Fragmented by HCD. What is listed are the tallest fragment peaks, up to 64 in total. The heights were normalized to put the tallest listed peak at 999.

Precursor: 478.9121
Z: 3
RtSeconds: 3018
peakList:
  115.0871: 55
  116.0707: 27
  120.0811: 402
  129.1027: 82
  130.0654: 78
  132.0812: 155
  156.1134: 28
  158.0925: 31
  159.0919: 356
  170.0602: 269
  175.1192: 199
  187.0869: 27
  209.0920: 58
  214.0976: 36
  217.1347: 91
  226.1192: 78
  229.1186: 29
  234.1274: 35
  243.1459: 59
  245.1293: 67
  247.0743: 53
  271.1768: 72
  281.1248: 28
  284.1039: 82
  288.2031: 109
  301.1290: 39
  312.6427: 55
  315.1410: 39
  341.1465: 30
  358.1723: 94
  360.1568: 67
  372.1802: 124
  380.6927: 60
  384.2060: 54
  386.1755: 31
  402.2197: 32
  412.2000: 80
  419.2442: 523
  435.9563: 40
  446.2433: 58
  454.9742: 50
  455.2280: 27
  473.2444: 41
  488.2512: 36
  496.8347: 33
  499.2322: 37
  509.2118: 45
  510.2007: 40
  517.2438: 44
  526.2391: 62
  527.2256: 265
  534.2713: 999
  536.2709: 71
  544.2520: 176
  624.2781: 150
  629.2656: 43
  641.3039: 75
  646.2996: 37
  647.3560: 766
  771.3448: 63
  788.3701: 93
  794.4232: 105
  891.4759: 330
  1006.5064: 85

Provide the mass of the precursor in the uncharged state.
M = (m/z − 1.00728) × 3 = 1433.714 Da.

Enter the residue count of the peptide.
Residues: 11.

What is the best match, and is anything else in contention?
WNKDPFLDMIR (99%)

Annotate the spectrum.
120.0811 [imm F] | 158.0925 [y1-17] | 159.0919 [imm W] | 175.1192 [y1] | 217.1347 [internal PF-28] | 229.1186 [internal LD] | 243.1459 [internal NK] | 245.1293 [internal PF] | 247.0743 [internal DM] | 271.1768 [y2-17] | 284.1039 [b2-17] | 288.2031 [y2] | 301.1290 [b2] | 312.6427 [b5-17^2] | 358.1723 [internal NKD] | 360.1568 [internal DPF] | 386.1755 [b6-17^2] | 402.2197 [y3-17] | 412.2000 [b3-17] | 419.2442 [y3] | 446.2433 [y7^2] | 455.2280 [internal NKDP] | 473.2444 [internal LDMI] | 488.2512 [internal KDPF] | 517.2438 [y4-17] | 526.2391 [b4-18] | 527.2256 [b4-17] | 534.2713 [y4] | 544.2520 [b4] | 624.2781 [b5-17] | 641.3039 [b5] | 647.3560 [y5] | 771.3448 [b6-17] | 788.3701 [b6] | 794.4232 [y6] | 891.4759 [y7] | 1006.5064 [y8]

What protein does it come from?
Protein WFDC9 (WFDC9, Q8NEX5), residues 26 to 36.

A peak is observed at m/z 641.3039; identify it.
The signal at m/z 641.3039 corresponds to b5, namely the first 5 residues (WNKDP), charge 1+.

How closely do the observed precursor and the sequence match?
Since the calculated m/z is 478.9115, the error works out to +1.3 ppm.

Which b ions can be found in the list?
b2, b4, b5 and b6.